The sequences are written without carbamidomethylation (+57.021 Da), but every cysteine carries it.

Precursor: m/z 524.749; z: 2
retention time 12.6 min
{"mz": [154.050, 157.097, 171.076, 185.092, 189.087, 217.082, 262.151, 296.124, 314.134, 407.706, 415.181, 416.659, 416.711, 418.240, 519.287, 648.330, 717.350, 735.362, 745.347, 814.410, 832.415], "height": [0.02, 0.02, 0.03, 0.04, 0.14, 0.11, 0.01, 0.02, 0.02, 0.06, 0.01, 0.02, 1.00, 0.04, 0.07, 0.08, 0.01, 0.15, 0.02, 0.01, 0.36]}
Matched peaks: 262.151 y2, 418.240 y4, 519.287 y5, 648.330 y6, 735.362 y7, 832.415 y8, 416.711 y8²⁺, 217.082 b2, 314.134 b3, 717.350 y7-H2O, 814.410 y8-H2O, 407.706 y8-H2O²⁺, 296.124 b3-H2O, 189.087 a2, 157.097 int(GV), 185.092 int(PS), 415.181 int(PSET)
Putative peptide: SEPSETGVSR (secure)
Modifications: none; Molecular formula: C41H69N13O19; Theoretical neutral mass: 1047.4833 Da; Intensity explained: 96%; Bond coverage: 6 of 9

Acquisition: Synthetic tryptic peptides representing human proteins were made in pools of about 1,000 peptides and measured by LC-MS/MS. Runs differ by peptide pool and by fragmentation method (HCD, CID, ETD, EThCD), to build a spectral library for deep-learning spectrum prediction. Instrument used: Orbitrap Fusion ETD. Fragmentation used: HCD. Source: synthetic peptides.